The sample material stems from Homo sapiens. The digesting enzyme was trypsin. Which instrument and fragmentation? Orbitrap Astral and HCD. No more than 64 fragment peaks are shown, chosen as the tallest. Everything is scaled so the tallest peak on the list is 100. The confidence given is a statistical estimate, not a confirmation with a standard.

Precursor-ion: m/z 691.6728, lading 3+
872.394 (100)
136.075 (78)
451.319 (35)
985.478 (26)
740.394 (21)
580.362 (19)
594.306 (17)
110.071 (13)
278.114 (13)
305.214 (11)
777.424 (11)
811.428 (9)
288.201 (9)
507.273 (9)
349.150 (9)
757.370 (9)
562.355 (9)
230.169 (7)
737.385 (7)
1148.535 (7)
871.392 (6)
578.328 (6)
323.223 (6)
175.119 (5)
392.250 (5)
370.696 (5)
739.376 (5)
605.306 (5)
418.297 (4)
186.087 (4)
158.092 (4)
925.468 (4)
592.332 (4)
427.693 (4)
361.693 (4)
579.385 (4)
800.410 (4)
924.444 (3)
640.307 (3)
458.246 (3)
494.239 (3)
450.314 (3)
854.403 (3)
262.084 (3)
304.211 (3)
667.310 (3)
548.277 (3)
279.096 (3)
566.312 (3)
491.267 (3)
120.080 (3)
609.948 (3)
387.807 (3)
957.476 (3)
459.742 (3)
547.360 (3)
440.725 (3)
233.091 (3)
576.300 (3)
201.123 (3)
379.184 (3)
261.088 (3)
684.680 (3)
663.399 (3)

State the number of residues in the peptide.
12 residues in total.

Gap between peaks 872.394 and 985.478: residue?
The step is 113.084; leucine or isoleucine (L/I) has residue mass 113.084 and matches it.

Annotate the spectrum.
872.394: b5
136.075: imm. Y
451.319: y1
985.478: b6
740.394: y3
580.362: y2
594.306: b3
278.114: YN internal
305.214: whole tag
811.428: y4
507.273: b2
349.150: YNA internal
757.370: b4
562.355: y2-H2O
1148.535: b7
392.250: b1
370.696: y3++
186.087: NA internal
158.092: NA-CO internal
925.468: y5
361.693: y3-H2O++
279.096: YD internal
566.312: a3
576.300: b3-H2O

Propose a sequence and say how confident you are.
[TMTpro]-SDSYDIYNAC[Carbamidomethyl]EK[TMTpro]
Certainty: confident

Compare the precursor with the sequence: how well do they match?
Error -2.5 ppm vs. calculated m/z 691.6745.

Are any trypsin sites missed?
There are none.

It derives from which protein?
Nicotinamide phosphoribosyltransferase (NAMPT, P43490), residues 278 to 289.